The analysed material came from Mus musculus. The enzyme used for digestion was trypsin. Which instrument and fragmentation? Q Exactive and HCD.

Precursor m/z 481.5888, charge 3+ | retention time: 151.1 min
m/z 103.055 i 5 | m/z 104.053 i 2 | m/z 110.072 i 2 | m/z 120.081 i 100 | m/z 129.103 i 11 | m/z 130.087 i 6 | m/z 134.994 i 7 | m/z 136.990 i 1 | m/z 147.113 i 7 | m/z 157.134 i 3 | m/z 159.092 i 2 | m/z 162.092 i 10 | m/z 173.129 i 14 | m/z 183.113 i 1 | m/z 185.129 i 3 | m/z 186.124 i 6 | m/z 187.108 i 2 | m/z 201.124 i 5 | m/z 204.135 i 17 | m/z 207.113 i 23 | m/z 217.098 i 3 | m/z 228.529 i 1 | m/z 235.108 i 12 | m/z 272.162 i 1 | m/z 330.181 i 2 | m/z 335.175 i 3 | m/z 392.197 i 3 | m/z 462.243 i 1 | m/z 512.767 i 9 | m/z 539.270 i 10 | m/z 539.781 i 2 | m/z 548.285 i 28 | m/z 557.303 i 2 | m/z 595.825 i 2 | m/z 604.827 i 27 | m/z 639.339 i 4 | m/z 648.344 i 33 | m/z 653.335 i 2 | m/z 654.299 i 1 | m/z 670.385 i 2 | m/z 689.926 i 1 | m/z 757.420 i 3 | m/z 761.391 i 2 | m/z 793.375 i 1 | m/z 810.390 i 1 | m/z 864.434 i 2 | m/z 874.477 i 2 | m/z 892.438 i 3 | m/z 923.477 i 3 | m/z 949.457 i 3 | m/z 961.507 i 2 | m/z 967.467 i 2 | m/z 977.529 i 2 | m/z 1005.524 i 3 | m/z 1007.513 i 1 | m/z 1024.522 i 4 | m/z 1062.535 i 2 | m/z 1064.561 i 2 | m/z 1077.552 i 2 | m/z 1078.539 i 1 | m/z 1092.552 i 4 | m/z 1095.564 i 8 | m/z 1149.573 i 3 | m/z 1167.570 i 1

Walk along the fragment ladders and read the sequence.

The precursor ion (m/z 481.5888, charge 3+) has a neutral mass of 1441.745 Da.

y series, read from the C-terminus, beginning at water plus a proton (19.018):
y1 147.113: +128.095 = K
y2 204.135: +57.022 = G
y3 335.175: +131.040 = M
y4 392.197: +57.022 = G
y5 539.270: +147.073 = F
y6 654.299: +115.029 = D
y7 810.390: +156.091 = R
y8 923.477: +113.087 = L/I
y9 1024.522: +101.045 = T
y10 1095.564: +71.042 = A
Step from the final y ion to the whole peptide (MH+): 347.19 = an open gap

Reading, N- to C-terminus: [347.19 Da]ATLRDFGMGK (unresolved stretches are given as masses). I and L are not distinguished.

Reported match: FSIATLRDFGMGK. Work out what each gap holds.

The gap of 347.19 is FSI, calculated 347.185.
Calculated mass 1441.739 Da; observed 1441.745 Da.

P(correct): 0.99
Annotated peaks:
  104.053 imm(M)
  120.081 imm(F)
  129.103 y1-H2O
  130.087 y1-NH3
  147.113 y1
  157.134 int IA-CO
  173.129 int SI-CO
  183.113 int SI-H2O
  185.129 int IA
  186.124 y2-H2O
  187.108 y2-NH3
  201.124 int SI
  204.135 y2
  207.113 a2
  217.098 b2-H2O
  235.108 b2
  272.162 int SIA
  330.181 b3-H2O
  335.175 y3
  392.197 y4
  462.243 y8^2
  512.767 y9^2
  539.270 y5
  548.285 y10^2
  595.825 y11-H2O^2
  604.827 y11^2
  639.339 y12-H2O^2
  648.344 y12^2
  654.299 y6
  793.375 y7-NH3
  810.390 y7
  923.477 y8
  1024.522 y9
  1077.552 y10-H2O
  1078.539 y10-NH3
  1095.564 y10